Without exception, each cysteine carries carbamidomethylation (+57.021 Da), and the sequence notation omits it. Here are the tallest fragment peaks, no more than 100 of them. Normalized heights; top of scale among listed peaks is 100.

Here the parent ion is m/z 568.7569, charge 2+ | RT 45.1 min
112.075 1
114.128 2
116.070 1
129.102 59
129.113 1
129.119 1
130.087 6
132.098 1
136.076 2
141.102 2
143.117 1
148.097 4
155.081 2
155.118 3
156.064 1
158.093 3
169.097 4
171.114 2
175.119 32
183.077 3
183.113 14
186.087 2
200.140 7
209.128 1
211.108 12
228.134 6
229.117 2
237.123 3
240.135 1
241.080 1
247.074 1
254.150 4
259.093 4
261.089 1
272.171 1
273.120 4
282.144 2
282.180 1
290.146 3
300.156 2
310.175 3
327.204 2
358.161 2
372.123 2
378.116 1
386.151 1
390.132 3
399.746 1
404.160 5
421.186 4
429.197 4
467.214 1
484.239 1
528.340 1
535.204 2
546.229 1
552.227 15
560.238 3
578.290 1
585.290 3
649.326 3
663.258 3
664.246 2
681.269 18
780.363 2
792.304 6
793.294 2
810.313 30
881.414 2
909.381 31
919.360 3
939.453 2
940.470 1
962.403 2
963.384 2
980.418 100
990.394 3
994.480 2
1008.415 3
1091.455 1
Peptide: (me2)-QAVEEMMDR, strong, 90%
PTMs: dimethylation on the N-terminus
Error: -0.8 ppm
Explained intensity: 80%
Cleavages seen: 8 of 8
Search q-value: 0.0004
Protein's organism: Mus musculus
Observed mass: 1135.499 Da
Residues whose order the peaks leave open: none
Peaks accounted for:
129.102: a1+
129.113: Imm-R
143.117: internal AV-CO
158.093: y1-NH3+
171.114: internal AV
175.119: y1+
200.140: a2+
211.108: b2-NH3+
228.134: b2+
229.117: internal VE
241.080: internal EE-H2O
247.074: internal MD
259.093: internal EE
261.089: internal EM
273.120: y2-NH3+
282.144: internal AVE-H2O
290.146: y2+
300.156: internal AVE
310.175: b3-NH3+
327.204: b3+
358.161: internal VEE
372.123: internal EEM-H2O
378.116: internal MMD
390.132: internal EEM
404.160: y3-NH3+
421.186: y3+
429.197: internal AVEE
535.204: y4-NH3+
552.227: y4+
585.290: b5+
663.258: y5-H2O+
664.246: y5-NH3+
681.269: y5+
792.304: y6-H2O+
810.313: y6+
909.381: y7+
962.403: b8+
963.384: y8-NH3+
980.418: y8+

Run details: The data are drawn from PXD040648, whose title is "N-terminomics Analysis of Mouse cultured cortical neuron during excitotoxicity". organism=Mus musculus. The study asks which neuronal proteins are proteolytically processed during glutamate-induced excitotoxicity, using N-terminomics (TAILS) on cultured mouse cortical neurons. Untreated neurons and neurons treated with 100 µM glutamate, with or without 20 µM calpeptin, for 30 or 240 min were differentially dimethyl-labelled and combined 1:1, in three biological replicates. These runs appear to be fractions of a calpeptin plus glutamate, 240 min, replicate 3 mix. Sample conditions: strain: C57BL/6; material: primary cortical neurons (embryonic, 7 days in vitro); medium: neurobasal medium with B27; extract: N-terminal peptide enrichment (TAILS); fraction: fraction 1. The protein sample was treated with trypsin for digestion. The fragmentation method was HCD, and the measurements were made on LTQ Orbitrap.